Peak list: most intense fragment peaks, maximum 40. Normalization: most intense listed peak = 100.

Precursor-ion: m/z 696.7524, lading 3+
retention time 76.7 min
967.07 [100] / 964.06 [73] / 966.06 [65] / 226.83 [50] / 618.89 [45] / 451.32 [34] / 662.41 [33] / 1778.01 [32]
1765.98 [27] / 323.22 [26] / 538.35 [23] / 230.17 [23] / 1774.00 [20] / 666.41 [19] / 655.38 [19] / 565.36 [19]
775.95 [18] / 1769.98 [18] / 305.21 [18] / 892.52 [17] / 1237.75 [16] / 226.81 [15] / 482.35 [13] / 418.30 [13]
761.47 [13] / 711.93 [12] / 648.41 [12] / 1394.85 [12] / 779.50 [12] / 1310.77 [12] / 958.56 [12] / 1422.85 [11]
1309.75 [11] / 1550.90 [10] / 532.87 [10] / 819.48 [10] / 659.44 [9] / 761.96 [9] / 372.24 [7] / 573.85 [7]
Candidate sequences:
#1 [TMTpro]-FGLRPSLAYLQSK[TMTpro]: favoured, 65%
#2 [TMTpro]-FGLRPSIAYLQSK[TMTpro]: outside chance, 30%
Neutral mass: 2087.235 Da
Peak labels, assuming the first: y1 = 451.32; y2 = 538.35; y3 = 666.41; y4 = 779.50; y9 = 1310.77; b8²⁺ = 573.85; b9 = 1309.75; b9²⁺ = 655.38; b10 = 1422.85; b10²⁺ = 711.93; b11 = 1550.90; b11²⁺ = 775.95; b12²⁺ = 819.48; b4-NH3 = 761.47; a10 = 1394.85; intact tag = 305.21

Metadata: Enzyme used for proteolysis: trypsin. The instrument in this experiment was Orbitrap Fusion Lumos.